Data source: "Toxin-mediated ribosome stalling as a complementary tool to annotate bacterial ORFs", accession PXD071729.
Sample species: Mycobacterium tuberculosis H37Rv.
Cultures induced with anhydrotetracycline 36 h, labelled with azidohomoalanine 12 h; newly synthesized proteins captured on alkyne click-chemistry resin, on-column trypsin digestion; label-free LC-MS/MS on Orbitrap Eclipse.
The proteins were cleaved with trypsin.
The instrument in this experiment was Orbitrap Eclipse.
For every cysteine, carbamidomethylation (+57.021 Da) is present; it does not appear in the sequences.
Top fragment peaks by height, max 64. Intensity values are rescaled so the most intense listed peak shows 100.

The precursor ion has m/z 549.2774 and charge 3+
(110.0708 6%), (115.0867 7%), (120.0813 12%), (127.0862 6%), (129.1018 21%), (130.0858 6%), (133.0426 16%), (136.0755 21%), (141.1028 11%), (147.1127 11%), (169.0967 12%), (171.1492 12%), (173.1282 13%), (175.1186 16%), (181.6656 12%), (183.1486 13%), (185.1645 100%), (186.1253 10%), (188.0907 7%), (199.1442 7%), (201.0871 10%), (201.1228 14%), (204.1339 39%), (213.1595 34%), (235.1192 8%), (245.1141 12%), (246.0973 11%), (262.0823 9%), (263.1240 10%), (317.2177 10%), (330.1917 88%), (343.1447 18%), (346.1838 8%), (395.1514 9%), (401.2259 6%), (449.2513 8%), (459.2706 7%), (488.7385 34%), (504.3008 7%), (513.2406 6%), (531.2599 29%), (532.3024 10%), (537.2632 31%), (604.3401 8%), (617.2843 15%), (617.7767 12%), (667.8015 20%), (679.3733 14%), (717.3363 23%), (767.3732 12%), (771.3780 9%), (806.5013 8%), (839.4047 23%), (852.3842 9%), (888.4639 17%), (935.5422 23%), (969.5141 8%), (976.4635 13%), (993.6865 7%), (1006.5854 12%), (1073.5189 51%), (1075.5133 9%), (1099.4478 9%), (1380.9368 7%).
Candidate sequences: {"IVVTCPHCFNTIGK": "99%"}
Calculated monoisotopic mass: 1644.8116 Da; Explained intensity: 52%; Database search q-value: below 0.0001; Protein match: Probable iron-sulfur-binding reductase (Rv0338c, O33268); Species: Mycobacterium tuberculosis
Matched peaks:
110.0708  H immonium
120.0813  F immonium
129.1018  y1-H2O
130.0858  y1-NH3
133.0426  C(cam) immonium
147.1127  y1
171.1492  internal-VV-CO
185.1645  a2
186.1253  y2-H2O
199.1442  internal-VV
201.1228  y4-NH3 2+
204.1339  y2
213.1595  b2
235.1192  internal-PH
317.2177  y3
395.1514  internal-CPH
488.7385  y8 2+
537.2632  y9 2+
617.2843  y10 2+
667.8015  y11 2+
679.3733  y6
717.3363  y12 2+
839.4047  y7
976.4635  y8
1073.5189  y9